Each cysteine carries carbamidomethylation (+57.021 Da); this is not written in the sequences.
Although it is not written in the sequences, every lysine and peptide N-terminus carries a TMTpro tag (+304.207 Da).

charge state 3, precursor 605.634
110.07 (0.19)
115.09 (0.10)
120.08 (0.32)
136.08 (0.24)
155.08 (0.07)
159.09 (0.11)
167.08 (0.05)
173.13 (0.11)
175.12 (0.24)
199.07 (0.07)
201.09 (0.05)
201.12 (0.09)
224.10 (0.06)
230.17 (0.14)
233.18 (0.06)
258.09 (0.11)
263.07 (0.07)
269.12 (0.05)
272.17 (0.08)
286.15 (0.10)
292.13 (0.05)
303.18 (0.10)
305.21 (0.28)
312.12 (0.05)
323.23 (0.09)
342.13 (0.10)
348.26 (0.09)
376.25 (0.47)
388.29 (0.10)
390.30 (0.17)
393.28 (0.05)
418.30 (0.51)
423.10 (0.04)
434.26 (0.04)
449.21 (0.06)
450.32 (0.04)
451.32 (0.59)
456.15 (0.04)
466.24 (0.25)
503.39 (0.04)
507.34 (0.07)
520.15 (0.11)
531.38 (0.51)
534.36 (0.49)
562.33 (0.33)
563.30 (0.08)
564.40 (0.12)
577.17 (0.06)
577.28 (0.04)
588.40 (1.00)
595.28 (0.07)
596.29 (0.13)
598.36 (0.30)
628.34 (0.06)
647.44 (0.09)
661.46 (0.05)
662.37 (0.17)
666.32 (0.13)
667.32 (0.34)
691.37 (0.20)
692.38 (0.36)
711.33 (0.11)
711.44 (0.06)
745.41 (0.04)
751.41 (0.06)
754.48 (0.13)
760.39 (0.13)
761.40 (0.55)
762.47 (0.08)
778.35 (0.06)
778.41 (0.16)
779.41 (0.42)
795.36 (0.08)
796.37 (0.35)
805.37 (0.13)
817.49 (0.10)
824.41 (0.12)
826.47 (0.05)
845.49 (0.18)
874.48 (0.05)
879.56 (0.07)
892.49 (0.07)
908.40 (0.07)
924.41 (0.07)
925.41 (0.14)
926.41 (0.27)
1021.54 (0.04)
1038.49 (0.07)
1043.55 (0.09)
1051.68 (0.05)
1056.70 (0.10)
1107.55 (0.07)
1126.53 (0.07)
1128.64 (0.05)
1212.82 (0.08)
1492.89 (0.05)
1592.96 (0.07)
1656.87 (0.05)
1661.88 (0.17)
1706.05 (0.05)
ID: AWESLEEAEYQR (99%)
Chemical formula: C74[13C]7H120N18[15N]2O27
Calculated monoisotopic mass: 1813.8807 Da
Intensity explained: 22%
Precursor neutral mass: 1813.880 Da
Residues the ladder does not order: none
Fragment matches:
m/z 175.12: y1
m/z 303.18: y2
m/z 466.24: y3
m/z 595.28: y4
m/z 666.32: y5
m/z 795.36: y6
m/z 924.41: y7
m/z 376.25: b1
m/z 562.33: b2
m/z 691.37: b3
m/z 778.41: b4
m/z 286.15: y2-17
m/z 449.21: y3-17
m/z 577.28: y4-18
m/z 760.39: b4-18
m/z 348.26: a1
m/z 136.08: Y immonium
m/z 159.09: W immonium
m/z 305.21: tag ion

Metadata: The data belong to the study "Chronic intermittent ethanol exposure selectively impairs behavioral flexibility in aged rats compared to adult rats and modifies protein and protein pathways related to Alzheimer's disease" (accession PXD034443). The analysed material came from Rattus norvegicus. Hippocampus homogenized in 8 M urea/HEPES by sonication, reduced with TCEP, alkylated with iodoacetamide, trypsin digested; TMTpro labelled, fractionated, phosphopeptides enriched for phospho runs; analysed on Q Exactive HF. Experimental condition: material: hippocampus; time: young adult (8 weeks old at start); tmt mix: ethanol gavage and water gavage rats; fraction: 12. The peptides come from proteins digested with trypsin. Spectra from Q Exactive HF.